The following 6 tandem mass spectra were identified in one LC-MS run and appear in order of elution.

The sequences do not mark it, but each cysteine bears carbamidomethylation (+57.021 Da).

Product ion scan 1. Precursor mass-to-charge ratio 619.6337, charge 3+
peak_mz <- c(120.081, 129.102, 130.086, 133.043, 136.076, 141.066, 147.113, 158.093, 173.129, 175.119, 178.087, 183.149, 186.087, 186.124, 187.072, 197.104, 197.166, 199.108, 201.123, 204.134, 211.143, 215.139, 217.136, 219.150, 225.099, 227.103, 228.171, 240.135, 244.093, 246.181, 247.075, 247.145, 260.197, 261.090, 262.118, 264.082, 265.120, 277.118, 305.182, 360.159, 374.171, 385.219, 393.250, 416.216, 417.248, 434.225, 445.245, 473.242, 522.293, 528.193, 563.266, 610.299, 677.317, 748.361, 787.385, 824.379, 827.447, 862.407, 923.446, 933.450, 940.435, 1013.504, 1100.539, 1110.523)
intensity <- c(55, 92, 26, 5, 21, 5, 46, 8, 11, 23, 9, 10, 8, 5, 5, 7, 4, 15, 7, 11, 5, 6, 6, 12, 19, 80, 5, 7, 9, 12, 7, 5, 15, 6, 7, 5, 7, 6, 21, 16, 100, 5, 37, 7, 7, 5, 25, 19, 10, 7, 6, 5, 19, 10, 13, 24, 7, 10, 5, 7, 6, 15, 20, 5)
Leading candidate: KQFGTDANAVFNEETGK with an M+1 precursor (99%)
Calculated monoisotopic mass: 1854.8748 Da
Intensity explained: 34%
Neutral mass: 1855.879 Da (M+1 peak)
Peak assignments: 120.081 b2-H2O²⁺, 129.102 y1-H2O, 130.086 y1-NH3, 147.113 y1, 186.124 y2-H2O, 204.134 y2, 240.135 b2-NH3, 305.182 y3, 416.216 y4-H2O, 434.225 y4, 563.266 y5, 748.361 b7, 824.379 y7, 862.407 b8, 923.446 y8, 933.450 b9

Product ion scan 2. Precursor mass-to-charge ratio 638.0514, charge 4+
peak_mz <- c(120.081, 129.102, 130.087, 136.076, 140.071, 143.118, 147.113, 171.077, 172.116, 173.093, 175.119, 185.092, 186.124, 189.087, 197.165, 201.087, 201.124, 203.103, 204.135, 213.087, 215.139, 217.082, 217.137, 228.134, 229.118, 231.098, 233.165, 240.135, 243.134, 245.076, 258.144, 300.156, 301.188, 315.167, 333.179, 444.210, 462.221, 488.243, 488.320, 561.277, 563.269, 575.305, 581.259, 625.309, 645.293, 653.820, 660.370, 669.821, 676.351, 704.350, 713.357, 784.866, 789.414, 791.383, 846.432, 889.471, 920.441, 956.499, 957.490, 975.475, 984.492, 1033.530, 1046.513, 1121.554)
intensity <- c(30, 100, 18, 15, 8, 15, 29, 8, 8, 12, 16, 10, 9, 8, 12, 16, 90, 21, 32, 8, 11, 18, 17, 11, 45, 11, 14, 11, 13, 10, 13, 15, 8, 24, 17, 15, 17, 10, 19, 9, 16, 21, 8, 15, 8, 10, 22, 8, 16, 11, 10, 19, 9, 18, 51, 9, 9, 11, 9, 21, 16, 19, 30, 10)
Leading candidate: TETRPGWGVHQGFDTSSELEEGK with an M+2 precursor (99%)
Calculated monoisotopic mass: 2546.1674 Da
Intensity explained: 42%
Neutral mass: 2548.176 Da (M+2 peak)
Peak assignments: 120.081 imm F, 129.102 y1-H2O, 130.087 y1-NH3, 147.113 y1, 186.124 y2-H2O, 203.103 a2, 204.135 y2, 213.087 b2-H2O, 231.098 b2, 315.167 y3-H2O, 333.179 y3, 444.210 y4-H2O, 462.221 y4, 488.243 b4, 561.277 b10²⁺, 575.305 y5, 625.309 b11²⁺, 653.820 b12²⁺, 704.350 y6, 784.866 b14²⁺, 791.383 y7, 956.499 a9, 984.492 b9, 1121.554 b10

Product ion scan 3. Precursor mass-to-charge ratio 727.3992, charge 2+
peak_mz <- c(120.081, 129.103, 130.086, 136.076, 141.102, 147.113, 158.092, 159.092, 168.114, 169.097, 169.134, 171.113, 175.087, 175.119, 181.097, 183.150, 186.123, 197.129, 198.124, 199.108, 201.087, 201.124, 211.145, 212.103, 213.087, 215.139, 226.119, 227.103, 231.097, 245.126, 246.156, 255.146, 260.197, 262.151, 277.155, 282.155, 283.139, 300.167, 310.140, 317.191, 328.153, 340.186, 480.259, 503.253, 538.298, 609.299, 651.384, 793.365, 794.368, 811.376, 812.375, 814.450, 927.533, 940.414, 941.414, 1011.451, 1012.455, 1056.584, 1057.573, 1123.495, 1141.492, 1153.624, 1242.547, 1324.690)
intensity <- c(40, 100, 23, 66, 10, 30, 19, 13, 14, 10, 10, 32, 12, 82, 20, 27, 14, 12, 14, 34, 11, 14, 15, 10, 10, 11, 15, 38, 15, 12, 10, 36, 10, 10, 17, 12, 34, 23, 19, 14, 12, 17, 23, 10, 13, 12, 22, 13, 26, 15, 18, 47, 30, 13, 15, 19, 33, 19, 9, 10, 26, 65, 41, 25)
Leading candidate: KGNPEIYLYLSR with an M+1 precursor (99%)
Calculated monoisotopic mass: 1451.7773 Da
Intensity explained: 37%
Neutral mass: 1452.784 Da (M+1 peak)
Peak assignments: 136.076 imm Y, 158.092 y1-NH3, 168.114 b2-H2O, 169.097 b2-NH3, 175.119 y1, 186.123 b2, 245.126 y2-NH3, 262.151 y2, 282.155 b3-H2O, 283.139 b3-NH3, 300.167 b3, 340.186 internal PEI, 503.253 internal PEIY, 538.298 y4, 651.384 y5, 814.450 y6, 927.533 y7, 1056.584 y8, 1153.624 y9, 1324.690 y11

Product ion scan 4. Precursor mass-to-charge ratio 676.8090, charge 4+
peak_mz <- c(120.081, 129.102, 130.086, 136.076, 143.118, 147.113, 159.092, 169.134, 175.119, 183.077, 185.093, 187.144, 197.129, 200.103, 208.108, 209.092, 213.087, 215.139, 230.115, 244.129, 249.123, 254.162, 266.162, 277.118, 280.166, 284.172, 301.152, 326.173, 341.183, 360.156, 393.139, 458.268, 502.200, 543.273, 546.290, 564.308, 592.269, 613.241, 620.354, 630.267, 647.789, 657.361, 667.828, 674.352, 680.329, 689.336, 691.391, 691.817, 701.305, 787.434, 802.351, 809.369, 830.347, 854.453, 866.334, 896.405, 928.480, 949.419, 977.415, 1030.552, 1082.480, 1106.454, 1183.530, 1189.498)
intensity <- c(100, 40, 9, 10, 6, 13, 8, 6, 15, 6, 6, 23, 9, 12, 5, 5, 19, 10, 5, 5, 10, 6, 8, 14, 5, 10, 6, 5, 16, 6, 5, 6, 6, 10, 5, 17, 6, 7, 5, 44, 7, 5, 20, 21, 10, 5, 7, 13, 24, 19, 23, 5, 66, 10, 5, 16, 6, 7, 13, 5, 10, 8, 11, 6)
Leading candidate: RPCTDAEFETIAQTWSEHCVHK with an M+2 precursor (99%)
Calculated monoisotopic mass: 2701.2013 Da
Intensity explained: 69%
Neutral mass: 2703.207 Da (M+2 peak)
Peak assignments: 120.081 imm F, 129.102 y1-H2O, 130.086 y1-NH3, 147.113 y1, 159.092 imm W, 187.144 internal TI-CO, 197.129 internal TI-H2O, 200.103 internal AQ, 215.139 internal TI, 230.115 internal QT, 249.123 internal EF-CO, 254.162 b2, 266.162 y2-H2O, 277.118 internal EF, 284.172 y2, 301.152 internal AQT, 543.273 y4, 592.269 y9²⁺, 613.241 b5-NH3, 630.267 b5, 647.789 y10-NH3²⁺, 680.329 y5, 691.817 y11²⁺, 701.305 b6, 802.351 b14-NH3²⁺, 809.369 y6, 830.347 b7, 896.405 y7, 949.419 a8, 977.415 b8, 1082.480 y8, 1106.454 b9, 1183.530 y9, 1189.498 b10-H2O

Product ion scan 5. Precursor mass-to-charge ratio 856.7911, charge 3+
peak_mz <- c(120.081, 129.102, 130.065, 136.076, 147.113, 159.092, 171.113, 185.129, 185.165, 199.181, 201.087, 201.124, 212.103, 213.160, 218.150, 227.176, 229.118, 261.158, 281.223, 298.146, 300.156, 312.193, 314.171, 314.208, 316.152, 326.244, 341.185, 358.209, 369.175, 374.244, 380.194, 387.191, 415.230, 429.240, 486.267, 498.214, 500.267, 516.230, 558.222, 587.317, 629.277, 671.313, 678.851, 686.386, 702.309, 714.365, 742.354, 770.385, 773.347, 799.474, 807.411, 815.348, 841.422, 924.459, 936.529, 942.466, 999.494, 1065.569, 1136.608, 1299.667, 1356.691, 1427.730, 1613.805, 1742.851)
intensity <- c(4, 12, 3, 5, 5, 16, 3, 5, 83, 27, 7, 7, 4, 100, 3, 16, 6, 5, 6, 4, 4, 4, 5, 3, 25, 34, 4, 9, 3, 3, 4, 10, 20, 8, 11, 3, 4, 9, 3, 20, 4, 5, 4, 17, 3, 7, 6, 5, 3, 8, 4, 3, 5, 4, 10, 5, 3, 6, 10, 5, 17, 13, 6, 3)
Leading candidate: VILISDLAEWAGYAEHIVTAGPNK with an M+1 precursor (99%)
Calculated monoisotopic mass: 2566.3431 Da
Intensity explained: 84%
Neutral mass: 2567.351 Da (M+1 peak)
Peak assignments: 129.102 y1-H2O, 136.076 imm Y, 147.113 y1, 159.092 imm W, 185.129 internal LA, 185.165 a2, 199.181 internal IL-CO, 201.087 internal AE, 201.124 internal IS, 212.103 internal PN, 213.160 b2, 227.176 internal IL, 229.118 internal DL, 261.158 y2, 300.156 internal DLA, 314.171 internal LAE, 314.208 internal LIS, 316.152 internal ISD, 326.244 b3, 341.185 y3-NH3, 358.209 y3, 380.194 internal EHI, 387.191 internal SDLA, 415.230 y4, 486.267 y5, 587.317 y6, 678.851 y13²⁺, 686.386 y7, 714.365 y14²⁺, 799.474 y8, 807.411 y15²⁺, 936.529 y9, 1065.569 y10, 1136.608 y11, 1299.667 y12, 1356.691 y13, 1427.730 y14, 1613.805 y15, 1742.851 y16

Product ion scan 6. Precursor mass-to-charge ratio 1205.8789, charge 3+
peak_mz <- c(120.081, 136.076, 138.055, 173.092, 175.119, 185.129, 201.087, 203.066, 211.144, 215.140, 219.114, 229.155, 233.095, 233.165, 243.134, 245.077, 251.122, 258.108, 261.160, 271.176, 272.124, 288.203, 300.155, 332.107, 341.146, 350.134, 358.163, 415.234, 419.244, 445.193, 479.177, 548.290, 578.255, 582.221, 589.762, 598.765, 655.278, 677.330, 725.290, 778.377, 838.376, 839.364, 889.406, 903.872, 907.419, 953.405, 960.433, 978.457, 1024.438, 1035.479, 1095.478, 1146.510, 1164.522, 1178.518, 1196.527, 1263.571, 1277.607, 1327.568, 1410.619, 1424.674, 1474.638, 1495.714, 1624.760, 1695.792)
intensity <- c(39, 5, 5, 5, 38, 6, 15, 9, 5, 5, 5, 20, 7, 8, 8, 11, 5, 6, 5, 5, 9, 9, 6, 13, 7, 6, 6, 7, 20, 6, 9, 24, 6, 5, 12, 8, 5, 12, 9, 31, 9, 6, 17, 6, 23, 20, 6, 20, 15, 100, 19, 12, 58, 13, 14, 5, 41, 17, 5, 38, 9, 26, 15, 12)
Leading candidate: YREEM(ox)IDAATMFSDELAEAFLEGAETEEMIR with an M+2 precursor (99%)
Calculated monoisotopic mass: 3612.5946 Da
Intensity explained: 92%
Neutral mass: 3614.615 Da (M+2 peak)
Peak assignments: 120.081 imm F, 136.076 imm Y, 173.092 internal AT, 175.119 y1, 185.129 internal LA, 201.087 internal AE, 203.066 internal SD, 215.140 internal EL-CO, 219.114 internal AF, 233.095 internal TM, 233.165 internal FL-CO, 243.134 internal EL, 245.077 internal DE, 258.108 internal DAA, 261.160 internal FL, 271.176 y2-NH3, 272.124 internal AEA, 288.203 y2, 300.155 internal IDA, 332.107 internal SDE, 350.134 internal FSD, 358.163 internal DEL, 419.244 y3, 445.193 internal SDEL, 479.177 internal FSDE, 548.290 y4, 578.255 b4, 589.762 b10-H2O²⁺, 598.765 b10²⁺, 655.278 b11-H2O²⁺, 677.330 y5, 725.290 b5, 778.377 y6, 838.376 b6, 889.406 y7-H2O, 907.419 y7, 953.405 b7, 978.457 y8, 1024.438 b8, 1035.479 y9, 1095.478 b9, 1146.510 y10-H2O, 1164.522 y10, 1178.518 b10-H2O, 1196.527 b10, 1263.571 b11-CH4SO, 1277.607 y11, 1327.568 b11, 1424.674 y12, 1474.638 b12, 1495.714 y13, 1624.760 y14, 1695.792 y15

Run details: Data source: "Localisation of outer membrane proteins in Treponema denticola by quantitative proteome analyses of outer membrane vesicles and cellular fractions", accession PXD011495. Material from Treponema denticola ATCC 35405 was analysed. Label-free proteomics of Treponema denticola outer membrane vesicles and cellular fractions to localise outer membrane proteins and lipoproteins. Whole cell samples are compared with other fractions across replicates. Experimental condition: strain: ATCC 35405. Proteolytic enzyme: trypsin. The instrument in this experiment was Q Exactive; ions were fragmented by HCD.